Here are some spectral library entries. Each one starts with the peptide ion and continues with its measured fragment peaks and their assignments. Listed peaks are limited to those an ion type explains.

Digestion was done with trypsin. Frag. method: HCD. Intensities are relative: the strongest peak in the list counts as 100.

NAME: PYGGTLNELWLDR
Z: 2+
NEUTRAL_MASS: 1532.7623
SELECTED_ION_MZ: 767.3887
#m/z;rel_int;assignment
136.075;18.6;imm. Y
175.118;31.5;y1
233.128;91.4;a2
261.123;23.2;b2
290.146;7.5;y2
318.144;12.2;b3
403.230;13.6;y3
458.205;8.4;b5-H2O
702.392;19.7;y5
758.387;6.6;prec-H2O^2
758.884;6.8;prec-H2O^2 iso1
831.435;16.9;y6
1058.564;23.4;y8
1159.608;12.0;y9
1216.630;16.1;y10
1255.635;6.6;y11-H2O
1256.637;8.3;y11-H2O iso1
1273.652;100.0;y11
1436.714;35.2;y12
Probability correct: 0.99